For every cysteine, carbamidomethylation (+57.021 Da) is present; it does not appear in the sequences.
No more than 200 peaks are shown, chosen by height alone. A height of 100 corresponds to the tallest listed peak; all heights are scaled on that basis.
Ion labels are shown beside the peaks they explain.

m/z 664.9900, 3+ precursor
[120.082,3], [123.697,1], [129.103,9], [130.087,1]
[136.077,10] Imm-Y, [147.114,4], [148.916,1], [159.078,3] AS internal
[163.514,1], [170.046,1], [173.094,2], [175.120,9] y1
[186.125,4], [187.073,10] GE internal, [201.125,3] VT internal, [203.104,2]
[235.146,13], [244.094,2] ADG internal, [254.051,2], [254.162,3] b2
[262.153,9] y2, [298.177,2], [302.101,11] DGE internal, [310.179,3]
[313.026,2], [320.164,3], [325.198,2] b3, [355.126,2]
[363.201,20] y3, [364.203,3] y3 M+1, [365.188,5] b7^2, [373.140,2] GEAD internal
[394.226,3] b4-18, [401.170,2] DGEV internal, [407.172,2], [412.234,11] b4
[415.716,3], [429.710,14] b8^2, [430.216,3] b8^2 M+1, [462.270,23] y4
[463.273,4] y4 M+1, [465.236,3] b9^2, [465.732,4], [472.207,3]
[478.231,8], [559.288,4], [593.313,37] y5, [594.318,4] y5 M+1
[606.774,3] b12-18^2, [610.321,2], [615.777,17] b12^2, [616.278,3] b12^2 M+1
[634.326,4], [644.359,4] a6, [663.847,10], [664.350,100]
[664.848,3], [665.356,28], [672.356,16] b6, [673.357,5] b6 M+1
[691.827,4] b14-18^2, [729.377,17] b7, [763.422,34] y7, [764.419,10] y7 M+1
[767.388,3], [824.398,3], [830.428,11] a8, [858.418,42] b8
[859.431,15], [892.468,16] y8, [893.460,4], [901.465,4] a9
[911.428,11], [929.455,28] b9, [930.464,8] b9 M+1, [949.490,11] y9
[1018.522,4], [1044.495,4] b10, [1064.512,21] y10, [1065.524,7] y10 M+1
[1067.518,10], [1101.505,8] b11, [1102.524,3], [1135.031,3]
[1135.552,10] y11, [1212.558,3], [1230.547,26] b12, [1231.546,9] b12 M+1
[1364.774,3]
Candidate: RPASPYGEADGEVAMVTSR
ID confidence: almost certain, 99%
Not ruled out: -
Modified residues: none; Elemental formula: C83H133N25O30S; Monoisotopic mass: 1991.9371 Da; Intensity explained: 64%; Protein match: Transcription factor SOX-5 (SOX5, P35711); Protein positions: 18-36; Taxon: Homo sapiens; Order not fixed by the main ion series: R1-P2, P5-Y6, V13-A14

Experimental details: Biological source: Homo sapiens. Proteins were digested with trypsin. The fragmentation method was HCD.